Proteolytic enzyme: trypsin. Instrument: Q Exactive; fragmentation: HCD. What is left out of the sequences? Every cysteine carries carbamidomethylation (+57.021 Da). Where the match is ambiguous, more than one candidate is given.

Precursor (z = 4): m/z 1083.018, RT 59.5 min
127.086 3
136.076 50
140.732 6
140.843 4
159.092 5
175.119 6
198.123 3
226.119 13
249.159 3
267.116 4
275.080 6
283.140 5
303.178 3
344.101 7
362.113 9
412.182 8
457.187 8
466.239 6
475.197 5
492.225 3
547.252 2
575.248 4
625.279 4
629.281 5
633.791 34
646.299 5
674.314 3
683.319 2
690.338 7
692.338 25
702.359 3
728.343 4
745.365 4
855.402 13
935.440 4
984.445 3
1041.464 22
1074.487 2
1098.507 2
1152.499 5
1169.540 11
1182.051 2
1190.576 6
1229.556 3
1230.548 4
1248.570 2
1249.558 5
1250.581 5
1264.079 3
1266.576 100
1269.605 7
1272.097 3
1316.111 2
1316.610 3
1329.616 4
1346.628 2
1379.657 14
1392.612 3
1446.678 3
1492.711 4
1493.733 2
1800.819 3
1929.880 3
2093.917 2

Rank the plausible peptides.
1. CNSIK[Carbamyl]VEGGTWAVYERPNFAGYMYILPQGEYPEYQR, strong, 90%

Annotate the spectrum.
175.119 -> y1 | 303.178 -> y2 | 466.239 -> y3 | 692.338 -> y5 | 855.402 -> y6 | 984.445 -> y7 | 1041.464 -> y8 | 1266.576 -> y10 | 633.791 -> y10^2 | 1379.657 -> y11 | 690.338 -> y11^2 | 275.080 -> b2 | 362.113 -> b3 | 475.197 -> b4 | 646.299 -> b5 | 745.365 -> b6 | 1346.628 -> b12 | 1272.097 -> b22^2 | 1152.499 -> y9-NH3 | 1248.570 -> y10-H2O | 1249.558 -> y10-NH3 | 625.279 -> y10-NH3^2 | 344.101 -> b3-H2O | 457.187 -> b4-H2O | 728.343 -> b6-NH3 | 1182.051 -> b21-NH3^2 | 198.123 -> int(PQ-CO) | 226.119 -> int(PQ) | 283.140 -> int(PQG) | 412.182 -> int(PQGE) | 575.248 -> int(PQGEY) | 136.076 -> Imm-Y | 159.092 -> Imm-W